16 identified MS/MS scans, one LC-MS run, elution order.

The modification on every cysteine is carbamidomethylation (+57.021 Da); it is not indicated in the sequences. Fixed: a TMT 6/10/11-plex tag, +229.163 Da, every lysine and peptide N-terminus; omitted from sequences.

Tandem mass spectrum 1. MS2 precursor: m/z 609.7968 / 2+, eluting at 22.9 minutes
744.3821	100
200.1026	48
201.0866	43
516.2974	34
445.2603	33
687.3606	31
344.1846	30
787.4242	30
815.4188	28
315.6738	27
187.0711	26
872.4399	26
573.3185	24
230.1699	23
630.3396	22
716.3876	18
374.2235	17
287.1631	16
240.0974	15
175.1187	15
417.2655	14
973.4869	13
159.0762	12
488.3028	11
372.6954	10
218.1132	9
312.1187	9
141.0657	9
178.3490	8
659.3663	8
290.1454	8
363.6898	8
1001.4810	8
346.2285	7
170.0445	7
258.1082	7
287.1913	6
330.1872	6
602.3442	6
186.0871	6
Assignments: 141.0657 (int. SA-H2O) | 159.0762 (int. SA) | 186.0871 (int. AGG) | 187.0711 (int. GE) | 200.1026 (y2-H2O) | 201.0866 (y2-NH3) | 218.1132 (y2) | 230.1699 (whole tag) | 240.0974 (int. EQ-H2O) | 258.1082 (int. EQ) | 287.1913 (b1) | 346.2285 (a2) | 374.2235 (b2) | 417.2655 (a3) | 445.2603 (b3) | 488.3028 (a4) | 516.2974 (b4) | 573.3185 (b5) | 602.3442 (a6) | 630.3396 (b6) | 659.3663 (a7) | 687.3606 (b7) | 716.3876 (a8) | 744.3821 (b8) | 787.4242 (a9) | 815.4188 (b9) | 872.4399 (b10) | 973.4869 (a11) | 1001.4810 (b11)
Interpretation: GSAAGGGGAGEQA (confidence 0.99)

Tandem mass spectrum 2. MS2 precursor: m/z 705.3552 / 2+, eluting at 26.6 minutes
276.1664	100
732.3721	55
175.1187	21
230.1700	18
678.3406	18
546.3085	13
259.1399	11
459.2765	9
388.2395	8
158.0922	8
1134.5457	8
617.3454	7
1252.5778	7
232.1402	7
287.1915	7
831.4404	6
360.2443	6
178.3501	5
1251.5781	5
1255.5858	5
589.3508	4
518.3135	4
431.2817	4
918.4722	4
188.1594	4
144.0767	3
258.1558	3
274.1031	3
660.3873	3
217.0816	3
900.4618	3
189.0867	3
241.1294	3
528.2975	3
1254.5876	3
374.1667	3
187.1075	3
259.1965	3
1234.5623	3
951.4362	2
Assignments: 158.0922 (y1-NH3) | 175.1187 (y1) | 187.1075 (int. VS) | 189.0867 (int. ST) | 217.0816 (int. TD) | 230.1700 (whole tag) | 258.1558 (y2-H2O) | 259.1399 (y2-NH3) | 259.1965 (a1) | 274.1031 (int. SAD) | 276.1664 (y2) | 287.1915 (b1) | 360.2443 (a2) | 374.1667 (y3-NH3) | 388.2395 (b2) | 431.2817 (a3) | 459.2765 (b3) | 518.3135 (a4) | 528.2975 (b4-H2O) | 546.3085 (b4) | 589.3508 (a5) | 617.3454 (b5) | 678.3406 (y6) | 732.3721 (b6) | 831.4404 (b7) | 900.4618 (b8-H2O) | 918.4722 (b8) | 951.4362 (y9) | 1134.5457 (b10)
Interpretation: GTASADVSTDTR (confidence 0.99)

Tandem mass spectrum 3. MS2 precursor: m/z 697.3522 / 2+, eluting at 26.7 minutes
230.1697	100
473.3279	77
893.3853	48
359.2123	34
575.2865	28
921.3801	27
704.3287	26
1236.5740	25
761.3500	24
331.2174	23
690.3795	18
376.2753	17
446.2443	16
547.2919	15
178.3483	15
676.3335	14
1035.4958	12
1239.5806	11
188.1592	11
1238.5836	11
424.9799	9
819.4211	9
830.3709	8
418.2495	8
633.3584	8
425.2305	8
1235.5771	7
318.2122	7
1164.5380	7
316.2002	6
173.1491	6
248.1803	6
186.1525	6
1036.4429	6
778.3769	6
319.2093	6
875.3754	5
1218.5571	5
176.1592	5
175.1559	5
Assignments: 230.1697 (whole tag) | 331.2174 (a1) | 359.2123 (b1) | 376.2753 (y1) | 418.2495 (a2) | 446.2443 (b2) | 473.3279 (y2) | 547.2919 (a3) | 575.2865 (b3) | 633.3584 (y3) | 676.3335 (a4) | 690.3795 (y4) | 704.3287 (b4) | 761.3500 (b5) | 819.4211 (y5) | 893.3853 (a6) | 921.3801 (b6) | 1035.4958 (y7)
Interpretation: ESEEGCPK (confidence 0.99)

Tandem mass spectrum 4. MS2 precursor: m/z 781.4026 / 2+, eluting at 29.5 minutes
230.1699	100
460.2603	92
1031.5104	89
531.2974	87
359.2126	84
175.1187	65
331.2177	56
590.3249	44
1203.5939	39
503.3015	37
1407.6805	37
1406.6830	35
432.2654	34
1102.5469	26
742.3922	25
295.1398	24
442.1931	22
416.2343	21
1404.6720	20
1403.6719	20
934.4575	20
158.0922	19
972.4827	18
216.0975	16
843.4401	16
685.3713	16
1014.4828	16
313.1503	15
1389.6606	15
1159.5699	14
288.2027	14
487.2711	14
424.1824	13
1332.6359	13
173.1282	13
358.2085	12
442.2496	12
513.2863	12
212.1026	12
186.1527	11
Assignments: 158.0922 (y1-NH3) | 175.1187 (y1) | 212.1026 (int. PGG) | 216.0975 (int. SQ) | 230.1699 (whole tag) | 288.2027 (y2) | 313.1503 (int. PGGT) | 331.2177 (a1) | 358.2085 (y3-NH3) | 359.2126 (b1) | 432.2654 (a2) | 442.1931 (int. PGGTE) | 442.2496 (b2-H2O) | 460.2603 (b2) | 513.2863 (b3-H2O) | 531.2974 (b3) | 590.3249 (y5) | 685.3713 (b5) | 742.3922 (b6) | 843.4401 (b7) | 934.4575 (y9) | 972.4827 (b8) | 1014.4828 (y10-NH3) | 1031.5104 (y10) | 1102.5469 (y11) | 1203.5939 (y12)
Interpretation: ETAPGGTESQSLR (confidence 0.99)

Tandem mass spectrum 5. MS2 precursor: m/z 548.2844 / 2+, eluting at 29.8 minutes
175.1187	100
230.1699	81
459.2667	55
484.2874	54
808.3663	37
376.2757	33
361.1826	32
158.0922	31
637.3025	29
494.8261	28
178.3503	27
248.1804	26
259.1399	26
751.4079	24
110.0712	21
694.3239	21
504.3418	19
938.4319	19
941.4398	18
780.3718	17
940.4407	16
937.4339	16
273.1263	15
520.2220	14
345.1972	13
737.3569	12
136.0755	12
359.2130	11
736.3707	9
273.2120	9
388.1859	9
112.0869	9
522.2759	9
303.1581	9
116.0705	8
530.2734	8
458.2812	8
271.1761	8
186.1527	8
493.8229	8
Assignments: 112.0869 (R-NH3 immonium) | 136.0755 (Y immonium) | 158.0922 (y1-NH3) | 175.1187 (y1) | 230.1699 (whole tag) | 271.1761 (y2-NH3) | 359.2130 (b1) | 459.2667 (y4) | 522.2759 (b2) | 637.3025 (b3) | 694.3239 (b4) | 737.3569 (y6) | 780.3718 (a5) | 808.3663 (b5)
Interpretation: EYDGNIR (confidence 0.99)

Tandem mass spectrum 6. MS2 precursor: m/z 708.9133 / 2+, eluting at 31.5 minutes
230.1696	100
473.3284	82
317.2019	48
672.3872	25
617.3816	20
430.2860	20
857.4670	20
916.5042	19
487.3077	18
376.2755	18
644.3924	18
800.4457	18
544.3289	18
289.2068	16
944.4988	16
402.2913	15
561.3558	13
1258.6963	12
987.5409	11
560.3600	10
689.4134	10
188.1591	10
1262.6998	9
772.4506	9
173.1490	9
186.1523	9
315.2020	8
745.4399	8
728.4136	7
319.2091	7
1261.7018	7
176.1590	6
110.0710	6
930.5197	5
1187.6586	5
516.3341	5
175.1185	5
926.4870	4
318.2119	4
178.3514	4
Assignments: 230.1696 (whole tag) | 289.2068 (a1) | 317.2019 (b1) | 376.2755 (y1) | 402.2913 (a2) | 430.2860 (b2) | 473.3284 (y2) | 487.3077 (b3) | 516.3341 (a4) | 544.3289 (b4) | 560.3600 (y3) | 617.3816 (y4) | 644.3924 (a5) | 672.3872 (b5) | 728.4136 (y5-NH3) | 745.4399 (y5) | 772.4506 (a6) | 800.4457 (b6) | 857.4670 (b7) | 916.5042 (a8) | 926.4870 (b8-H2O) | 930.5197 (y7) | 944.4988 (b8) | 987.5409 (y8)
Interpretation: SLGGQQGSPK (confidence 0.99)

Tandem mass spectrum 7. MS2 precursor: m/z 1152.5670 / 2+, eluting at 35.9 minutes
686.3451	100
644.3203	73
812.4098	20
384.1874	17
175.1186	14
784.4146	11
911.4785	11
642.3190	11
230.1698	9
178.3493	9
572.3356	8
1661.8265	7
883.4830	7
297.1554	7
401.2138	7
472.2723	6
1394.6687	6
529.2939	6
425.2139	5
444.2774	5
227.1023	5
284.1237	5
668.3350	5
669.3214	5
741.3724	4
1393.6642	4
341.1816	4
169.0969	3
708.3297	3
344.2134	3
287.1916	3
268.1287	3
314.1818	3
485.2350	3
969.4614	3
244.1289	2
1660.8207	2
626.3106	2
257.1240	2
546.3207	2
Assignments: 169.0969 (int. PA) | 175.1186 (y1) | 227.1023 (int. PE) | 230.1698 (whole tag) | 257.1240 (int. QQ) | 284.1237 (int. DPA) | 287.1916 (b1) | 297.1554 (int. PAQ) | 344.2134 (b2) | 384.1874 (y3-NH3) | 401.2138 (y3) | 425.2139 (int. PAQQ) | 444.2774 (a3) | 472.2723 (b3) | 485.2350 (y4-NH3) | 529.2939 (b4) | 626.3106 (b5-H2O) | 644.3203 (b5) | 668.3350 (y6-H2O) | 669.3214 (y6-NH3) | 686.3451 (y6) | 741.3724 (b6) | 784.4146 (a7) | 812.4098 (b7) | 883.4830 (a8) | 911.4785 (b8) | 969.4614 (y9) | 1393.6642 (y13) | 1394.6687 (y13 iso1) | 1660.8207 (y16)
Interpretation: GGQGDPAVPAQQPADPSTPER (confidence 0.99)

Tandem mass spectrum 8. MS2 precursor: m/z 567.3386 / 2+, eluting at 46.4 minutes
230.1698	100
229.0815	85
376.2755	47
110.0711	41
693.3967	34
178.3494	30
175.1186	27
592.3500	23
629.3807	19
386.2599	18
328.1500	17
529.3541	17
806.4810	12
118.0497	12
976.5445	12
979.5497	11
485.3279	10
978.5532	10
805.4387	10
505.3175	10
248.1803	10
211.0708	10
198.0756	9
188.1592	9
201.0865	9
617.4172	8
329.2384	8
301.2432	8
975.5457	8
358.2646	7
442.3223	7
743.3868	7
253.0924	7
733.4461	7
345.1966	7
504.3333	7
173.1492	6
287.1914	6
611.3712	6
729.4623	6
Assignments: 175.1186 (y1) | 230.1698 (whole tag) | 301.2432 (a1) | 329.2384 (b1) | 442.3223 (b2) | 529.3541 (b3) | 805.4387 (y7)
Interpretation: VLSISTER (confidence 0.90)

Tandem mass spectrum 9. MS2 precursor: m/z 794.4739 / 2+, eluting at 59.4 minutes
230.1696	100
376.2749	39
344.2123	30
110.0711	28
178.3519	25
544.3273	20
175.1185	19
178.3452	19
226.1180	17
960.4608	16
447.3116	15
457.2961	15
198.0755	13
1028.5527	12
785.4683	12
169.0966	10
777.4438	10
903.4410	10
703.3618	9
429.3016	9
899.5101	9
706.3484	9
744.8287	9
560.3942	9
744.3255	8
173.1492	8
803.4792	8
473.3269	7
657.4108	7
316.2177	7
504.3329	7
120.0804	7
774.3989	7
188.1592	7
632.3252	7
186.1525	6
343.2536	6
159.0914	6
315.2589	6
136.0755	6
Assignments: 230.1696 (whole tag) | 316.2177 (a1) | 344.2123 (b1) | 376.2749 (y1) | 429.3016 (a2) | 447.3116 (y2) | 457.2961 (b2) | 544.3273 (b3) | 560.3942 (y3) | 657.4108 (b4) | 785.4683 (b5) | 803.4792 (y5) | 899.5101 (b6) | 1028.5527 (b7)
Interpretation: NLSLQNEIAK (confidence 0.99)

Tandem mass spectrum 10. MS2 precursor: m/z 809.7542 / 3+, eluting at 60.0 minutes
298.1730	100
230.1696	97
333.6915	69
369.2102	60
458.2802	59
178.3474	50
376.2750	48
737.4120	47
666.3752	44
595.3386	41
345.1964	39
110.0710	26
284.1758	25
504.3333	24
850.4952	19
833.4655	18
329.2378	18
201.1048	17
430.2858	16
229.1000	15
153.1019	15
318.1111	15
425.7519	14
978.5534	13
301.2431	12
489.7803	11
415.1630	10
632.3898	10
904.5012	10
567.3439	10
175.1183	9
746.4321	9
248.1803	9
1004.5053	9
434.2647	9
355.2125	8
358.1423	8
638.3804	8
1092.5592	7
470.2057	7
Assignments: 110.0710 (H immonium) | 201.1048 (int. PM-CO) | 229.1000 (int. PM) | 230.1696 (whole tag) | 298.1730 (b3^2) | 318.1111 (int. MEG) | 333.6915 (b4^2) | 345.1964 (b1) | 358.1423 (int. PME) | 369.2102 (b5^2) | 376.2750 (y1) | 415.1630 (int. PMEG) | 425.7519 (b6^2) | 430.2858 (a2) | 458.2802 (b2) | 489.7803 (b7^2) | 504.3333 (y2) | 567.3439 (a3) | 595.3386 (b3) | 632.3898 (y3) | 638.3804 (a4) | 666.3752 (b4) | 737.4120 (b5) | 746.4321 (y4) | 833.4655 (y5) | 850.4952 (b6) | 904.5012 (y6) | 978.5534 (b7) | 1092.5592 (y8)
Interpretation: DIHAALQPMEGMASNQQK (confidence 0.99)

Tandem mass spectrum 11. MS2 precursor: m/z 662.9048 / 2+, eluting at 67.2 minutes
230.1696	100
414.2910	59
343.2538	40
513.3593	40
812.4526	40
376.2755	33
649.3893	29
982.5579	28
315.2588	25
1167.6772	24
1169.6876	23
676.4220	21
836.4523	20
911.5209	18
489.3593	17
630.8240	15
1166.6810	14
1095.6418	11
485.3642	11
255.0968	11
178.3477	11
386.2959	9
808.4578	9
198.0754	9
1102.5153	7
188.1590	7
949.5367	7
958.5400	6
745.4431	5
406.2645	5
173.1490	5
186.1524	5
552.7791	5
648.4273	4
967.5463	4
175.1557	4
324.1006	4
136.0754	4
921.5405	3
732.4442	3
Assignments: 136.0754 (Y immonium) | 230.1696 (whole tag) | 315.2588 (a1) | 324.1006 (int. YC) | 343.2538 (b1) | 376.2755 (y1) | 386.2959 (a2) | 414.2910 (b2) | 485.3642 (a3) | 489.3593 (y2) | 513.3593 (b3) | 648.4273 (a4) | 649.3893 (y3) | 676.4220 (b4) | 808.4578 (a5) | 812.4526 (y4) | 836.4523 (b5) | 911.5209 (y5) | 921.5405 (a6) | 949.5367 (b6) | 982.5579 (y6)
Interpretation: LAVYCLK (confidence 0.99)

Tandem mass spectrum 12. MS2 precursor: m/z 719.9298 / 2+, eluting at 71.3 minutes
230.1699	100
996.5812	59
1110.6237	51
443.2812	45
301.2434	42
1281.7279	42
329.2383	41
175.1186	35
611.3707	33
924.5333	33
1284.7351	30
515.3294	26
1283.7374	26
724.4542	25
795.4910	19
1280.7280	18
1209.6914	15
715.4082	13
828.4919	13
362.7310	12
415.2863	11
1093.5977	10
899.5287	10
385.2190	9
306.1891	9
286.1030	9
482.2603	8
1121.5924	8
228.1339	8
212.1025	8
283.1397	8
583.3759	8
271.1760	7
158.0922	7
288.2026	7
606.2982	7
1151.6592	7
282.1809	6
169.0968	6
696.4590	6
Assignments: 158.0922 (y1-NH3) | 169.0968 (int. PA) | 175.1186 (y1) | 212.1025 (int. NP) | 228.1339 (int. LN) | 230.1699 (whole tag) | 271.1760 (y2-NH3) | 282.1809 (int. PAL) | 283.1397 (int. NPA) | 288.2026 (y2) | 301.2434 (a1) | 329.2383 (b1) | 385.2190 (y3-NH3) | 415.2863 (a2) | 443.2812 (b2) | 482.2603 (int. PALAE) | 515.3294 (y4) | 583.3759 (a4) | 611.3707 (b4) | 696.4590 (a5) | 715.4082 (y6) | 724.4542 (b5) | 795.4910 (b6) | 828.4919 (y7) | 899.5287 (y8) | 924.5333 (b7) | 996.5812 (y9) | 1093.5977 (y10-NH3) | 1110.6237 (y10) | 1151.6592 (b9)
Interpretation: VNPALAELNLR (confidence 0.99)

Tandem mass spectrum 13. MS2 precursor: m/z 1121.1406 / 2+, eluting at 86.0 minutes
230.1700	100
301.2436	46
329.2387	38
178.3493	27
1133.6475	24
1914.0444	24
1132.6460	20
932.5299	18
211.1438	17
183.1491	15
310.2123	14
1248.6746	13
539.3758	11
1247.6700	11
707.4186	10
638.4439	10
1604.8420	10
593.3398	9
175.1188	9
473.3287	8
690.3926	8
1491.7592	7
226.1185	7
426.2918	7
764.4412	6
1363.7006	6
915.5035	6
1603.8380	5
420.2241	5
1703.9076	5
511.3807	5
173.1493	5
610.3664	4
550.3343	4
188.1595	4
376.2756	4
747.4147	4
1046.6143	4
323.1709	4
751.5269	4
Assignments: 175.1188 (y1) | 183.1491 (int. PI-CO) | 211.1438 (int. PI) | 226.1185 (int. PQ) | 230.1700 (whole tag) | 301.2436 (a1) | 310.2123 (int. PIV) | 323.1709 (int. PPQ) | 329.2387 (b1) | 420.2241 (int. PPPQ) | 426.2918 (b2) | 511.3807 (a3) | 539.3758 (b3) | 593.3398 (y5-NH3) | 610.3664 (y5) | 638.4439 (b4) | 690.3926 (y6-NH3) | 707.4186 (y6) | 747.4147 (y7-NH3) | 751.5269 (b5) | 764.4412 (y7) | 915.5035 (y9-NH3) | 932.5299 (y9) | 1132.6460 (y11) | 1133.6475 (y11 iso1) | 1247.6700 (y12) | 1248.6746 (y12 iso1) | 1603.8380 (y15) | 1604.8420 (y15 iso1)
Interpretation: VPIVIQDDSLPAGPPPQIR (confidence 0.99)

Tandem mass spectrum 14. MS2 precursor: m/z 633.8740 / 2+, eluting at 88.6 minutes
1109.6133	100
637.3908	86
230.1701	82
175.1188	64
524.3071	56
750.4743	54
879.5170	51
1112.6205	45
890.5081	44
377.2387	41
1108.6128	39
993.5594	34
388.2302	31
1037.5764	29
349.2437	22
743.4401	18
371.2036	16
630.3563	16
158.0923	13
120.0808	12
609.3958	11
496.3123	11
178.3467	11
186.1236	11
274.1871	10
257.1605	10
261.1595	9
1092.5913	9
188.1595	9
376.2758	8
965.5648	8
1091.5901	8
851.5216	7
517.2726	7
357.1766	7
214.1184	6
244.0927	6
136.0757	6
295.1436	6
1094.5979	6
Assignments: 120.0808 (F immonium) | 158.0923 (y1-NH3) | 175.1188 (y1) | 186.1236 (int. NV-CO) | 214.1184 (int. NV) | 230.1701 (whole tag) | 244.0927 (int. EN) | 257.1605 (y2-NH3) | 261.1595 (int. FL) | 274.1871 (y2) | 349.2437 (a1) | 357.1766 (int. LEN) | 371.2036 (y3-NH3) | 377.2387 (b1) | 388.2302 (y3) | 496.3123 (a2) | 517.2726 (y4) | 524.3071 (b2) | 609.3958 (a3) | 630.3563 (y5) | 637.3908 (b3) | 743.4401 (y6) | 750.4743 (b4) | 851.5216 (a5) | 879.5170 (b5) | 890.5081 (y7) | 965.5648 (a6) | 993.5594 (b6)
Interpretation: FFLLENVR (confidence 0.99)

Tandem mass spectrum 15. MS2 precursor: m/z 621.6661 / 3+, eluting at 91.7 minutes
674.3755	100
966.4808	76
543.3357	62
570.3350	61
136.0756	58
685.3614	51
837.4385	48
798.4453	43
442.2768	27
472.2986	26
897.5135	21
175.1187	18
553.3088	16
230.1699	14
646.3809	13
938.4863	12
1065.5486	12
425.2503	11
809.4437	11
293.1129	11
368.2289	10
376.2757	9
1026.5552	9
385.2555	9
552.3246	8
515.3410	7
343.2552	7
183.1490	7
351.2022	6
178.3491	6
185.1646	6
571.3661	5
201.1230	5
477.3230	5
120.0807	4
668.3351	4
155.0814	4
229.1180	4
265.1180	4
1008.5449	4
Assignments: 136.0756 (Y immonium) | 155.0814 (int. GP) | 175.1187 (y1) | 201.1230 (int. EV-CO) | 229.1180 (int. EV) | 230.1699 (whole tag) | 265.1180 (int. YE-CO) | 293.1129 (int. YE) | 343.2552 (b1) | 368.2289 (y3-NH3) | 385.2555 (y3) | 425.2503 (y4-NH3) | 442.2768 (y4) | 472.2986 (b2) | 515.3410 (a3) | 543.3357 (b3) | 553.3088 (y5-NH3) | 570.3350 (y5) | 646.3809 (a4) | 668.3351 (y6-NH3) | 674.3755 (b4) | 685.3614 (y6) | 798.4453 (y7) | 809.4437 (a5) | 837.4385 (b5) | 897.5135 (y8) | 938.4863 (a6) | 966.4808 (b6) | 1008.5449 (y9-H2O) | 1026.5552 (y9) | 1065.5486 (b7)
Interpretation: LEAMYEVIDQGPIR (confidence 0.99)

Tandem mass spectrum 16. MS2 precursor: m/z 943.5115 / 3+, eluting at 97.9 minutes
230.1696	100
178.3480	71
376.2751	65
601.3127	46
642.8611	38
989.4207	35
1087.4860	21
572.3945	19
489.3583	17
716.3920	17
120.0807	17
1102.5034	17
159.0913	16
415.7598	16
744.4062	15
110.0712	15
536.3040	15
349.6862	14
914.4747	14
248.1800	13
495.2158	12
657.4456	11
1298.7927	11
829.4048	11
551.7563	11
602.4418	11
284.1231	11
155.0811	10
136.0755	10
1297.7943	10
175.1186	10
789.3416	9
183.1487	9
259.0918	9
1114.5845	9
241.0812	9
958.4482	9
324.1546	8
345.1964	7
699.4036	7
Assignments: 230.1696 (whole tag) | 376.2751 (y1) | 489.3583 (y2) | 601.3127 (b4) | 602.4418 (y3) | 829.4048 (b6) | 958.4482 (b7) | 1087.4860 (b8) | 1297.7943 (y10) | 1298.7927 (y10 iso1)
Interpretation: AQGDPMEEVVM(ox)VPGVQNSLLLK (confidence 0.90)

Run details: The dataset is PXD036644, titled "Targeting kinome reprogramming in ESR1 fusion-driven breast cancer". Organisms in this study: Homo sapiens and Mus musculus. Experimental condition: material: patient-derived xenograft tumor; clinical group: ER-positive breast cancer; fraction: 05. Protein cleavage by trypsin. The spectra come from LTQ Orbitrap, and fragmentation was by HCD.